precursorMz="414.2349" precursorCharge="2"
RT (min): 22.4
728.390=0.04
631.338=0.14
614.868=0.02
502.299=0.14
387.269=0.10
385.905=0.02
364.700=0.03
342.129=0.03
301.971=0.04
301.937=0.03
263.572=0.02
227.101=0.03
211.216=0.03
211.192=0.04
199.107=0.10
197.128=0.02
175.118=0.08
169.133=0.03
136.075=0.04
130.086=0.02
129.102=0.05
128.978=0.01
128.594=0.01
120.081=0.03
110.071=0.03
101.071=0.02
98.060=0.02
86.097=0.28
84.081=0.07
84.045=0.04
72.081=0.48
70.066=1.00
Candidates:
1. VPEDVLR (probable)
Modifications: none
Molecular formula: C36H62N10O12
Calculated mass: 826.4549 Da
Error: +0.5 ppm
Matched intensity: 84%
Bond coverage: 5 of 6
Order taken from the database: V5-L6
Fragment annotation: Imm-P 70.07; Imm-V 72.08; Imm-E-H2O 84.05; Imm-L/I 86.10; a2 169.13; y1 175.12; b2 197.13; PE-CO internal 199.11; PE internal 227.10; PED internal 342.13; y6++ 364.70; y3 387.27; y4 502.30; y5 631.34; y6 728.39

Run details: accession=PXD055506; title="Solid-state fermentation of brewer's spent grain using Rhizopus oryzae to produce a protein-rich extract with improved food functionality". The study covers Hordeum vulgare and Rhizopus arrhizus. The sample: treatment: solid-state fermentation with Rhizopus oryzae. Peptides were produced with trypsin as the protease. Note that the data were acquired on Q Exactive HF with HCD fragmentation.